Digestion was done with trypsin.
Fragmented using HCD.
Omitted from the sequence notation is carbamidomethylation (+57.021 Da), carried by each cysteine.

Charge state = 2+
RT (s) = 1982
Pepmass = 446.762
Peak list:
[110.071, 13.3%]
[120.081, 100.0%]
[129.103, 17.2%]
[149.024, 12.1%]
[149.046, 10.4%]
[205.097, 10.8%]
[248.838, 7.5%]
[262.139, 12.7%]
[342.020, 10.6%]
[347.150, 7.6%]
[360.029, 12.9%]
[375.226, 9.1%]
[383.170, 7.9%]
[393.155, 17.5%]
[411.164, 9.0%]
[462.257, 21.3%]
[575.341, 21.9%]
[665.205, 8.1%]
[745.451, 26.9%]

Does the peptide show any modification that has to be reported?
None.

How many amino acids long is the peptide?
Residue count: 8.

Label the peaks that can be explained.
ion	m/z
y2 +DK	262.14
y3 +L	375.23
y4 +S	462.26
y5 +L	575.34
y7 +GI	745.45
b2 +FG	205.10
y1-H2O	129.10
imm. F	120.08

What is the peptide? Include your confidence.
{"FGILSLDK": 0.99}